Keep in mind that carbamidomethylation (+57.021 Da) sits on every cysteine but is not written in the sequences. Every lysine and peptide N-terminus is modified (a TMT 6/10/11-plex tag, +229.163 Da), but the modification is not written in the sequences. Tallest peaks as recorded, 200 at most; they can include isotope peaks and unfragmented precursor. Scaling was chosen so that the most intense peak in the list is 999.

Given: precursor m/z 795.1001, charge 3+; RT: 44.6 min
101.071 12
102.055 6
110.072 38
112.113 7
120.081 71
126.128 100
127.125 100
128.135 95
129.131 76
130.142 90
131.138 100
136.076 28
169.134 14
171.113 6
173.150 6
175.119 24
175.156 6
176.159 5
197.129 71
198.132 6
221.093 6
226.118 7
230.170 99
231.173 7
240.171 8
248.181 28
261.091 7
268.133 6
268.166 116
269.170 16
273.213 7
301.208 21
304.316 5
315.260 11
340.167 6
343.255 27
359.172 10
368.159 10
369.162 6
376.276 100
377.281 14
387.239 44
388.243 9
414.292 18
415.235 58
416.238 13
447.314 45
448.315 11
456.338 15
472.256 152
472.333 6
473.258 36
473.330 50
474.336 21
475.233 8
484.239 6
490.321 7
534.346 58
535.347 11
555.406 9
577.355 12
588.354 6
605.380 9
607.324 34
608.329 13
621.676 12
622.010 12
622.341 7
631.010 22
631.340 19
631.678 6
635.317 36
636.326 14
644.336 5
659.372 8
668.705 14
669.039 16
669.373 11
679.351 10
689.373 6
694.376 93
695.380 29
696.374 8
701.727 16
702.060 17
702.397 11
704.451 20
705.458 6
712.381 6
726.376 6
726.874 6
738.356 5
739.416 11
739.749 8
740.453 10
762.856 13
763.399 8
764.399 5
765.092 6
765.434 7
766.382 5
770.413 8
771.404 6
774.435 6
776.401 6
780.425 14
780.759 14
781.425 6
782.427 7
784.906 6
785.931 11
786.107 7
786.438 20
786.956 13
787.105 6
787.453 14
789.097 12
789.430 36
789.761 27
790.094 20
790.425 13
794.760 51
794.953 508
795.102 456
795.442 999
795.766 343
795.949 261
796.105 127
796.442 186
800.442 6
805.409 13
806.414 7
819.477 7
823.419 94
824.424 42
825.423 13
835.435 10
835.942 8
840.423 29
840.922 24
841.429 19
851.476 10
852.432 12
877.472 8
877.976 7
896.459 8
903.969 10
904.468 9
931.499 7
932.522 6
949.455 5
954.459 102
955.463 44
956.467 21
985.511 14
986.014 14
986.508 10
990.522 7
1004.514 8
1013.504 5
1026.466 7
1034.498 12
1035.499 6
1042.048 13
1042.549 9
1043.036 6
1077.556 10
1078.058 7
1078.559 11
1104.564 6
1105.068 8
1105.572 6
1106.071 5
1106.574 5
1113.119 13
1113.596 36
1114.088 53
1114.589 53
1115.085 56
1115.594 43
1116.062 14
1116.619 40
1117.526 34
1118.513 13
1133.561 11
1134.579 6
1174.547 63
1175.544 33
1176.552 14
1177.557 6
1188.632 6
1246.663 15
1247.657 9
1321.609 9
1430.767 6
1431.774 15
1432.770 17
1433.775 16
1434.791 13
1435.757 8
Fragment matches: y1 +K (376.276) | y3 +TQ (605.380) | y4 +V (704.451) | y12²⁺ (835.435) | y13²⁺ +H (903.969) | y14²⁺ +Y (985.511) | y15²⁺ +I (1042.048) | b1 +A (301.208) | b2 +I (414.292) | b3 +Y (577.355) | b12²⁺ (840.423) | b15²⁺ +VTQ (1004.514) | y3-NH3 (588.354) | y11-NH3²⁺ (776.401) | b11-NH3²⁺ (763.399) | a1 (273.213) | precursor-H2O³⁺ (789.097) | precursor-NH3³⁺ (789.430) | precursor³⁺ (795.102) | immonium Q (101.071) | immonium H (110.072) | immonium Y (136.076) | tag ion (230.170) | reporter ion (126.128) | reporter ion (127.125) | reporter ion (128.135) | reporter ion (129.131) | reporter ion (130.142) | reporter ion (131.138) | tag ion+i (231.173) | y1+i (377.281) | y4+i (705.458) | precursor-NH3³⁺+i (789.761) | precursor-NH3³⁺+2i (790.094) | precursor-NH3³⁺+3i (790.425) | precursor³⁺+i (795.442) | y12²⁺+i (835.942) | b12²⁺+i (840.922) | b12²⁺+2i (841.429) | y13²⁺+i (904.468) | y14²⁺+i (986.014) | y14²⁺+2i (986.508) | y15²⁺+i (1042.549)
Call: AIYHTLNLCNIDVTQK and a sodium ion in place of a proton (+21.982 Da), position not fixed by the fragments
Confidence: 35%
Other candidates: none

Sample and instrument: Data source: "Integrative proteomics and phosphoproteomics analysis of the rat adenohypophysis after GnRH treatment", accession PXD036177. The biological material was derived from Rattus norvegicus. Recorded for this sample: material: adenohypophysis; multiplexed conditions: negative control and GnRH (gonadorelin) treated. The sample was digested using trypsin. Mass spectrometer: Q Exactive HF. Fragmentation method: HCD.